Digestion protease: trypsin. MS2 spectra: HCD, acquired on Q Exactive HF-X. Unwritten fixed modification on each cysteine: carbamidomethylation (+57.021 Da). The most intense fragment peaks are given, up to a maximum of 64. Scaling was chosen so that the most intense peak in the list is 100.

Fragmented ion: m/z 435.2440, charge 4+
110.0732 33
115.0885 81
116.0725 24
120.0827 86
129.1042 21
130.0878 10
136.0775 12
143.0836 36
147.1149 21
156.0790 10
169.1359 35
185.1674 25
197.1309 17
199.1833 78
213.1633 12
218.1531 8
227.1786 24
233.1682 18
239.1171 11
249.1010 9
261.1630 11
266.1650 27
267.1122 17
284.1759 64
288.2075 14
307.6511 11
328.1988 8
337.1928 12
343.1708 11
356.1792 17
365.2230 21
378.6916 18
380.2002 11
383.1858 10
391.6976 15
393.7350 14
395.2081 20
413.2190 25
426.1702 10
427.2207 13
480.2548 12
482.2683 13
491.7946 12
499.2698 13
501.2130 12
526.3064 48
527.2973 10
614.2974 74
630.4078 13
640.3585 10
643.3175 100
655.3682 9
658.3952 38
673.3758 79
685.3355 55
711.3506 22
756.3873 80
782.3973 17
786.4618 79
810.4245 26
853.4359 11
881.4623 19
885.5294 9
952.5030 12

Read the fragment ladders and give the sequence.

The precursor, m/z 435.2440 with charge state 4+, has neutral mass 1736.947 Da.

The y-ion series, read from the C-terminus, with a start of 19.018 (water plus a proton):
y1 147.1149: +128.0971 = K
y2 284.1759: +137.0610 = H
y3 413.2190: +129.0431 = E
y4 526.3064: +113.0874 = L/I
y5 673.3758: +147.0694 = F
y6 786.4618: +113.0860 = L/I
y7 885.5294: +99.0676 = V
From the final y ion to the full peptide (MH+): 852.42 = a stretch that the mass alone does not identify

For the b series, read from the N-terminus and start from a proton (1.007):
b2 143.0836: +142.0763 = maybe A + A
b? 527.2973: +384.2137 = a stretch that the mass alone does not identify
b? 853.4359: +326.1386 = maybe Y + Y
b? 952.5030: +99.0671 = V

Result: [142.0763 Da][384.2137 Da][326.1386 Da]VLFLEHK, incomplete where a mass is shown. L is written for L/I.

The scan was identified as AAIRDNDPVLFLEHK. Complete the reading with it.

The gap of 142.0763 is AA, calculated 142.074.
The gap of 384.2137 is IRD, calculated 384.212.
The gap of 326.1386 is NDP, calculated 326.123.
Calculated mass 1736.921 Da; observed 1736.947 Da.

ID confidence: 0.99
Assignments: 110.07 immonium H | 115.09 a2 | 120.08 immonium F | 129.10 y1-H2O | 130.09 y1-NH3 | 143.08 b2 | 147.11 y1 | 169.14 PV-CO internal | 185.17 VL-CO internal | 197.13 PV internal | 213.16 VL internal | 233.17 LF-CO internal | 239.12 EH-CO internal | 249.10 EH-H2O internal | 261.16 LF internal | 266.17 y2-H2O | 267.11 EH internal | 284.18 y2 | 328.20 y8³⁺ | 337.19 y5²⁺ | 378.69 b7²⁺ | 380.20 LEH internal | 393.74 y6²⁺ | 395.21 y3-H2O | 413.22 y3 | 427.22 b8²⁺ | 491.79 y8²⁺ | 499.27 IRDN internal | 501.21 RDND internal | 526.31 y4 | 527.30 b5 | 655.37 y5-H2O | 673.38 y5 | 786.46 y6 | 853.44 b8 | 885.53 y7 | 952.50 b9